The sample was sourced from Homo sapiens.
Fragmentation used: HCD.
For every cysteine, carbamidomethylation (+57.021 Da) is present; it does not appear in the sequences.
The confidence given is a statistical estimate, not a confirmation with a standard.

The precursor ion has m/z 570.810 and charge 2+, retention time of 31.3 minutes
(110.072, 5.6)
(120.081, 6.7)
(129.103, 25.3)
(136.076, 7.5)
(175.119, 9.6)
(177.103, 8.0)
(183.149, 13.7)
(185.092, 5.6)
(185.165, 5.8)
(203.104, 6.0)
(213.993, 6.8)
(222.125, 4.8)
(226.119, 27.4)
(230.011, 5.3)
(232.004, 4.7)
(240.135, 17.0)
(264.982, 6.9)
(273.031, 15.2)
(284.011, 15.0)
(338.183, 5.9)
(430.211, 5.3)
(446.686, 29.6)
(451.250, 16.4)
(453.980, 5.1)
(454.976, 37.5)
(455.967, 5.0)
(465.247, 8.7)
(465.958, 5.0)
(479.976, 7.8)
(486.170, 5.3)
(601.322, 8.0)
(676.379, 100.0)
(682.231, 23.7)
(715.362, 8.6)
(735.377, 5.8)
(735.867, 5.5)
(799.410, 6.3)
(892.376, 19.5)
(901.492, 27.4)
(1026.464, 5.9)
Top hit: (pyro)-QKPQPQLYR (high)
Calculated mass: 1139.6087 Da
Matched intensity: 37%
Protein match: Exosome complex component 10 (EXOSC10, Q01780)
Position in protein: 273-281
Species: Homo sapiens
Precursor neutral mass: 1139.605 Da
Peak assignments:
175.119 → y1
338.183 → y2
676.379 → y5
901.492 → y7
451.250 → y7^2
240.135 → b2
465.247 → b4
222.125 → b2-H2O
136.076 → immonium Y